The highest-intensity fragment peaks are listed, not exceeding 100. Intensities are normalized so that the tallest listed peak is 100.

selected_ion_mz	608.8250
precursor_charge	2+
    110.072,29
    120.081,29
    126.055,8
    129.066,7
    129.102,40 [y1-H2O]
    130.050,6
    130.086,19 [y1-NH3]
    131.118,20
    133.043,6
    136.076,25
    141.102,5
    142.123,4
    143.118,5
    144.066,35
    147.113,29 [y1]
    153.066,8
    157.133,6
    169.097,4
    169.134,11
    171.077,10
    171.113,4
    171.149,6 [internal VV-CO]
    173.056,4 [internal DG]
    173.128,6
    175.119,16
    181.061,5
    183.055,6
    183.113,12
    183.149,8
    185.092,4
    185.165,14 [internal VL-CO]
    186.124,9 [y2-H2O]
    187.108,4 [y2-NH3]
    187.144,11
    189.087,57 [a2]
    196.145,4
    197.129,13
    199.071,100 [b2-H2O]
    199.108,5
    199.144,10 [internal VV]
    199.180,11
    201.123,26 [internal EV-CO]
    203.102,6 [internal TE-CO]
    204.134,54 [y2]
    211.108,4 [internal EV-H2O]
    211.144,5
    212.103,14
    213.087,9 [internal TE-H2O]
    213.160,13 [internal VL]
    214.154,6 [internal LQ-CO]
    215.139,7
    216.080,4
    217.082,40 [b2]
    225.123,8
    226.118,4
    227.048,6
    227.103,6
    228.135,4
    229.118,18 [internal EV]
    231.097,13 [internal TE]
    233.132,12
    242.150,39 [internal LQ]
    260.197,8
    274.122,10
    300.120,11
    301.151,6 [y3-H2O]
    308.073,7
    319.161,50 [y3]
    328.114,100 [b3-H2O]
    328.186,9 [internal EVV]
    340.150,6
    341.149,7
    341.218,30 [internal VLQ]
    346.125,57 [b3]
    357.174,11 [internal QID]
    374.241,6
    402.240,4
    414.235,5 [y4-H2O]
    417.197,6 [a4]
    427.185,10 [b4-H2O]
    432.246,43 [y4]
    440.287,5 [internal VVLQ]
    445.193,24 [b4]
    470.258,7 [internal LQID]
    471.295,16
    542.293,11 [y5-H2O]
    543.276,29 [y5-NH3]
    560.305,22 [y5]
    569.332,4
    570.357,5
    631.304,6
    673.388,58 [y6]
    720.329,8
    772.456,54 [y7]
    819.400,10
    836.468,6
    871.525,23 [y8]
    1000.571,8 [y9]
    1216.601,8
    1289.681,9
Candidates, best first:
  DTEVVLQIDGK (confidence 0.99)
PTMs: none
Calculated monoisotopic mass: 1215.6347 Da
Error: +0.6 ppm
Explained intensity: 68%
Backbone bonds with an ion: 9 of 10
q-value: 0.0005
Residues the ladder does not order: D1-T2

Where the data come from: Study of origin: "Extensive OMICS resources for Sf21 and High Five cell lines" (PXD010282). The study covers Spodoptera frugiperda and Trichoplusia ni. Experimental condition: strain: Sf21; material: cells; extract: tryptic peptides, high pH reversed-phase prefractionated; method: MaxQuant Andromeda peak list, HCD FTMS. Protease: trypsin. Fragment peaks have been charge-reduced to 1+ wherever their charge could be determined.